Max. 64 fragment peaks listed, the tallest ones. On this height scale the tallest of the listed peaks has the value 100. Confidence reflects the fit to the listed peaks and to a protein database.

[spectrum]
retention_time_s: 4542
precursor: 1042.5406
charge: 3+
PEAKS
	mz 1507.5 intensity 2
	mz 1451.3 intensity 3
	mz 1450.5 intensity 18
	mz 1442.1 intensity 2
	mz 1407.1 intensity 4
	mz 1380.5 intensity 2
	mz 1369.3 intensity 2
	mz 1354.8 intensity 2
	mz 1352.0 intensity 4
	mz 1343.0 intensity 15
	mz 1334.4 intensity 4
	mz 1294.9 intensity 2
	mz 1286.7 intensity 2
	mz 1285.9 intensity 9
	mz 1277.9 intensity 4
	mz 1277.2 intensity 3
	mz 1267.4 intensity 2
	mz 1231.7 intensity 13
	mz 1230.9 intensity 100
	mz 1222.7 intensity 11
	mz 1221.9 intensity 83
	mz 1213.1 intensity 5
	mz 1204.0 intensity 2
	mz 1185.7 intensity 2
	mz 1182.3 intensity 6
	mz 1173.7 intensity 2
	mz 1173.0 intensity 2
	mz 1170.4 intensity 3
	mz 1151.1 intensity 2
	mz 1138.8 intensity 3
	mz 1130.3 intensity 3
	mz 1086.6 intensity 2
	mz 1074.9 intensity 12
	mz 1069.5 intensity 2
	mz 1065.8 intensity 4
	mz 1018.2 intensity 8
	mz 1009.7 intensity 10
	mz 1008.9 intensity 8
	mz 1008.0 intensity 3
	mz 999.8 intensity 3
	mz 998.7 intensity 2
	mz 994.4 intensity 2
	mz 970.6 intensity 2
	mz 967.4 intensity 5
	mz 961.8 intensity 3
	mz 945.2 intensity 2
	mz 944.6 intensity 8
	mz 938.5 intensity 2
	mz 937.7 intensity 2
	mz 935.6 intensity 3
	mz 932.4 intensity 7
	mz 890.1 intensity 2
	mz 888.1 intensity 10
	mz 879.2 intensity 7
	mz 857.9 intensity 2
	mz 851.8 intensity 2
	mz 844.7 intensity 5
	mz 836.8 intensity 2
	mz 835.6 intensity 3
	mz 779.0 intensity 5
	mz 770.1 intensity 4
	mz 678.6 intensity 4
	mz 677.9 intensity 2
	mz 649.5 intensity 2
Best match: unknown
Measured neutral mass: 3124.600 Da

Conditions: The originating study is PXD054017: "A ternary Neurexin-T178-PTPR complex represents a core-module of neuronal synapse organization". Species in the dataset: Mus musculus and Rattus norvegicus. Proteolytic enzyme: trypsin. How were the ions fragmented? By CID. Expect fragment mass errors of up to 0.5 m/z.